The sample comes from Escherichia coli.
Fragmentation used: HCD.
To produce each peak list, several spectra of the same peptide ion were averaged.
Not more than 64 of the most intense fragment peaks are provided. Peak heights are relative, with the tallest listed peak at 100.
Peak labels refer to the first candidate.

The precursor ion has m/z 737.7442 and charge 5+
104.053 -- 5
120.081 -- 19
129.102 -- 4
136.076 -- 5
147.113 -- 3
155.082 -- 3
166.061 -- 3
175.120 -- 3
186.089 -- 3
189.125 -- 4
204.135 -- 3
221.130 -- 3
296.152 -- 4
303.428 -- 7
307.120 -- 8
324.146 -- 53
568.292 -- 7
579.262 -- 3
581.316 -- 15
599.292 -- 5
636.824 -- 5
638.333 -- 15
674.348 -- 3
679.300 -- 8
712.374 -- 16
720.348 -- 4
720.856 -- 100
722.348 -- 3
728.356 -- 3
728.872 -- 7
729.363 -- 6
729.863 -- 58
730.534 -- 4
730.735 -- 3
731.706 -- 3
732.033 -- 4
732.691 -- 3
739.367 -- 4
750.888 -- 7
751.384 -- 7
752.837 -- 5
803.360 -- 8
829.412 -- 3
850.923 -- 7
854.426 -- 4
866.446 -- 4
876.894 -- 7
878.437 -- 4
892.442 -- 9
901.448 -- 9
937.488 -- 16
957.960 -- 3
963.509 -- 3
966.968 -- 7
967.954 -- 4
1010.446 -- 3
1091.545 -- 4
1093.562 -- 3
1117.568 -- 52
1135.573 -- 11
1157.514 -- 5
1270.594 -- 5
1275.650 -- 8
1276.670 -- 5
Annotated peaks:
ion	m/z
y1	175.120
y5	581.316
y12 2+	679.300
y13 2+	752.837
y14 2+	803.360
y15 2+	876.894
b2	186.089
b7	751.384
b15 2+	850.923
b16 2+	901.448
b17 2+	966.968
b13-NH3 2+	728.356
b16-H2O 2+	892.442
b17-H2O 2+	957.960
imm. M	104.053
imm. F	120.081
Best hit: ANISVHEPRQPQDIDTMFTFSM(+15.99)EGNNQPTAHR - strong
Modified residues: oxidation on M22
Calculated mass: 3683.6845 Da
Bonds covered: 10 of 31
Taxon: Escherichia coli
Residues whose order the peaks leave open: A1-N2, I3-E7, P8-D15, S21-Q27, P28-H31